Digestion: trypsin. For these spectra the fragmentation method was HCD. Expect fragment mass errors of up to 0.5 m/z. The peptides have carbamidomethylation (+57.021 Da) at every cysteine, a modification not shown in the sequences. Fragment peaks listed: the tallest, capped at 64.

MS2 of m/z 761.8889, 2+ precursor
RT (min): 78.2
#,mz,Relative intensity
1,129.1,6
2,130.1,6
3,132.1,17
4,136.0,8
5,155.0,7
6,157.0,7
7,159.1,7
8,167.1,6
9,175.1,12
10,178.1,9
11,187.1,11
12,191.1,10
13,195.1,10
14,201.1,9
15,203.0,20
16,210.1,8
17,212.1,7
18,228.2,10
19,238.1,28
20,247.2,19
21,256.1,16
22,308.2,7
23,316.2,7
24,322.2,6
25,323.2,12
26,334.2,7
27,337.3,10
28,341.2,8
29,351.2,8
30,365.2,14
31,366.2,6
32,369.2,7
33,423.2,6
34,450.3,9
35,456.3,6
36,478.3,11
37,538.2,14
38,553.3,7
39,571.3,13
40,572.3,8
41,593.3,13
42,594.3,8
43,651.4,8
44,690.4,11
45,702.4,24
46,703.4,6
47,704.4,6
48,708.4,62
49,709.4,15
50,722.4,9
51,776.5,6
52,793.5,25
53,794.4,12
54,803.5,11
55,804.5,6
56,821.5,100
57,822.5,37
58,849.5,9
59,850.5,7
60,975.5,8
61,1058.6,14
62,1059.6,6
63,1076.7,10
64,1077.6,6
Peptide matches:
#1 AVGHLDDLPGTLSDL (confidence 0.99)
Mods: none; Calculated mass: 1521.7675 Da; Explained intensity: 56%; Bonds covered: 11 of 14; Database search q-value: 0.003
Annotated peaks:
y1	132.1
y2	247.2
y3	334.2
y7	702.4
b3	228.2
b4	365.2
b5	478.3
b6	593.3
b7	708.4
b8	821.5
b10	975.5
b11	1076.7
y3-H2O	316.2
b3-H2O	210.1
b7-H2O	690.4
b8-H2O	803.5
b11-H2O	1058.6
a4	337.3
a5	450.3
a8	793.5
y7+i	703.4
b7+i	709.4
b8+i	822.5
b11+i	1077.6